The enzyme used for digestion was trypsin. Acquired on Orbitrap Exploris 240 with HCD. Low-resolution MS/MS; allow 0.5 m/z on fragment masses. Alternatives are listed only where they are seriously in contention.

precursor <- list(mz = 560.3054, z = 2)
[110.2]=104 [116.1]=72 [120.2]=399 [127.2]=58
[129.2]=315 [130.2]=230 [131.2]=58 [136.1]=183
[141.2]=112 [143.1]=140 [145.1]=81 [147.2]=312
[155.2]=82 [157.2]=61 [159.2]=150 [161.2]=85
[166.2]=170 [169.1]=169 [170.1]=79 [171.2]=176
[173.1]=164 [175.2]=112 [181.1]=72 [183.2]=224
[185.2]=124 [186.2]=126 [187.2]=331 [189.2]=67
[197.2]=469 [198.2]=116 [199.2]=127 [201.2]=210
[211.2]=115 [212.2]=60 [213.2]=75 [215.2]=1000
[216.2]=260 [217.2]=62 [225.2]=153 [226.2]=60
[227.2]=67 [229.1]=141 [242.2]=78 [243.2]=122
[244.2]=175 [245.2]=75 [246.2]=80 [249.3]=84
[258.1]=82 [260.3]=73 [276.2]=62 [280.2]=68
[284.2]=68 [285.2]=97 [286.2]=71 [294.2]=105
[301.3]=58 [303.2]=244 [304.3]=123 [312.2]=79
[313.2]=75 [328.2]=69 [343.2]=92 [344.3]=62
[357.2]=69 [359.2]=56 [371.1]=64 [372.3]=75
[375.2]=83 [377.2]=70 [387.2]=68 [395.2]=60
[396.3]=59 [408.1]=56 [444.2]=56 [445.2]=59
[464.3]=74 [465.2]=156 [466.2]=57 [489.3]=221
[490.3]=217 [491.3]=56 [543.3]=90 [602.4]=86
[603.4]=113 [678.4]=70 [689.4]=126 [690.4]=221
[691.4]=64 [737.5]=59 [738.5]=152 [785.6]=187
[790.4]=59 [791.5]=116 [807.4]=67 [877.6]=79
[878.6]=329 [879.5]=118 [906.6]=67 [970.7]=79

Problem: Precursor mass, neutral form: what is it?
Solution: Subtract 1.00728 from the m/z and multiply the result by 2: 1118.596 Da.

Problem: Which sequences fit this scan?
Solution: ELSTSLWGVK
Certainty: 0.99
Other possibilities: none close

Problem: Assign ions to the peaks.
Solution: 129.2 y1-H2O, 147.2 y1, 159.2 imm W, 215.2 a2, 225.2 b2-H2O, 229.1 y2-NH3, 243.2 b2, 246.2 y2, 285.2 y3-H2O, 303.2 y3, 312.2 b3-H2O, 489.3 y4, 602.4 y5, 689.4 y6, 790.4 y7, 877.6 y8

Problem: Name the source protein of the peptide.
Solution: Transmembrane emp24 domain-containing protein (552602, A0A7M7GTG7), residues 140 to 149.

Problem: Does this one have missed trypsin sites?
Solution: None present.